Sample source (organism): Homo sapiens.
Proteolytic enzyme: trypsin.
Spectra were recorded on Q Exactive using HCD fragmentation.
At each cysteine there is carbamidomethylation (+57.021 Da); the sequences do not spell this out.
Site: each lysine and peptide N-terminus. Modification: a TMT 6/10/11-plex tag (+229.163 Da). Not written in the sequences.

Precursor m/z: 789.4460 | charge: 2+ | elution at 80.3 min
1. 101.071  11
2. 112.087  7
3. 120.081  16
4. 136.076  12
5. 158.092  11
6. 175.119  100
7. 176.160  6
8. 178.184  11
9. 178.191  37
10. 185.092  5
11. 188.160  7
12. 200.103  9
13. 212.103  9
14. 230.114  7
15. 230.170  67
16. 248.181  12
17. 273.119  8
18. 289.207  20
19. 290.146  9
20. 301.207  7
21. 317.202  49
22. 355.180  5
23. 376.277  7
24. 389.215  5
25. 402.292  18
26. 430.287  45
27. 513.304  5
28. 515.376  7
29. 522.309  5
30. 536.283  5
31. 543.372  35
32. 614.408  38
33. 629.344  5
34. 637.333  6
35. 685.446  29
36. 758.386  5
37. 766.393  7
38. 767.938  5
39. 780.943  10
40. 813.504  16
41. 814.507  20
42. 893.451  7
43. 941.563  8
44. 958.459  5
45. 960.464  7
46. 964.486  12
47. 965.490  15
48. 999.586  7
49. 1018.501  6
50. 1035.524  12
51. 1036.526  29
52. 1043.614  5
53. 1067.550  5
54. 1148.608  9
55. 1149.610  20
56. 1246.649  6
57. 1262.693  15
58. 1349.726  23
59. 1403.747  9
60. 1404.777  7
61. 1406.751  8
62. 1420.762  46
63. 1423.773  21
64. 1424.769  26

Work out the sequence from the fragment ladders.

Since the precursor at m/z 789.4460 has charge 2+, its neutral mass is 1576.877 Da.

The y series goes from the C-terminus, and its starting value is water plus a proton (19.018):
y1 175.119: +156.101 = R
y2 290.146: +115.027 = D
y3 389.215: +99.069 = V
y4 536.283: +147.068 = F
y5 637.333: +101.050 = T
y7 893.451: +256.118 = tentatively Q + Q
y8 964.486: +71.035 = A
y9 1035.524: +71.038 = A
y10 1148.608: +113.084 = L/I
Delta (MH+ - last y): 429.28 = a mass that would fit L/I + S, or T + V, after taking off the terminal +229.16

b series, N-terminal end first, starting from the mass of a proton (1.007):
b1 317.202: +316.195 = S with the terminal +229.16
b2 430.287: +113.085 = L/I
b3 543.372: +113.085 = L/I
b4 614.408: +71.036 = A
b5 685.446: +71.038 = A
b6 813.504: +128.058 = Q
b7 941.563: +128.059 = Q

Matched to SLLAAQQTFVDR, 1576.878 Da calc. These steps cannot tell L from I.

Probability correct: 99%
Peak labels: immonium Q at 101.07 | immonium R-NH3 at 112.09 | immonium F at 120.08 | y1-NH3 at 158.09 | y1 at 175.12 | int AQ at 200.10 | int QT-H2O at 212.10 | int QT at 230.11 | intact tag at 230.17 | y2-NH3 at 273.12 | a1 at 289.21 | y2 at 290.15 | b1 at 317.20 | y3 at 389.22 | a2 at 402.29 | b2 at 430.29 | a3 at 515.38 | y4 at 536.28 | b3 at 543.37 | b4 at 614.41 | y5 at 637.33 | b5 at 685.45 | b6 at 813.50 | y7 at 893.45 | b7 at 941.56 | y8 at 964.49 | y9-NH3 at 1018.50 | y9 at 1035.52 | y10 at 1148.61